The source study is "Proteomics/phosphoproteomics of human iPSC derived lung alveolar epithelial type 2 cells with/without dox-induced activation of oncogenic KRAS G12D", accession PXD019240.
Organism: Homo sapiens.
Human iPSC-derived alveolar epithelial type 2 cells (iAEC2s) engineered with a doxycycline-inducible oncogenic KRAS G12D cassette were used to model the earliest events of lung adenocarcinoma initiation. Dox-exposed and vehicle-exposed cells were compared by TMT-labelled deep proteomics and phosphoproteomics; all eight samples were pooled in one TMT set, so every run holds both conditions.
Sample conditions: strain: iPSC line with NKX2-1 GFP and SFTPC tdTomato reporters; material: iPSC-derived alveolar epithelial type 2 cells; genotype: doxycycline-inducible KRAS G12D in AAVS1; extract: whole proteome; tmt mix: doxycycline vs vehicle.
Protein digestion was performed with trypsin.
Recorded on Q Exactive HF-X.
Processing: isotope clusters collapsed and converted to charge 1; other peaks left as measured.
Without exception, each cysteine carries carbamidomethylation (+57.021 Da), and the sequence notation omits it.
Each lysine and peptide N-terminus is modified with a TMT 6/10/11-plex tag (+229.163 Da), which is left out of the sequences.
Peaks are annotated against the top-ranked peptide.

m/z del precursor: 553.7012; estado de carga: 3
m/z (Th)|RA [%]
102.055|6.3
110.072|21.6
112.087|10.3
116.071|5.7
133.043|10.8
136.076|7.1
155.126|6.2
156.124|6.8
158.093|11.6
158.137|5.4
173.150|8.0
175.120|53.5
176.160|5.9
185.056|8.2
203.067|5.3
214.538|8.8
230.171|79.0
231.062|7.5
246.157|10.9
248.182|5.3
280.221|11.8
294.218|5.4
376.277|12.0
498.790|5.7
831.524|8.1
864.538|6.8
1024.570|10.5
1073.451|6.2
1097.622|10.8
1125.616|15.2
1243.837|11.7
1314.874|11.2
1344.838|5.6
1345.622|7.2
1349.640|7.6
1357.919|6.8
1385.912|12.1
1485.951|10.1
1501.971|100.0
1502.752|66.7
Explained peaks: 175.12 (y1+), 294.22 (b1++), 1243.84 (b5+), 1314.87 (b6+), 1385.91 (b7+), 158.09 (y1-NH3+), 1357.92 (a7+), 102.06 (immonium E), 112.09 (immonium R-NH3), 230.17 (tag ion)
Likeliest peptide: KKLGEAAVR - 0.99
Mods: only the fixed ones; Precursor mass error: +0.4 ppm; Measured neutral mass: 1658.082 Da; Stretches of unproven order: K2-E5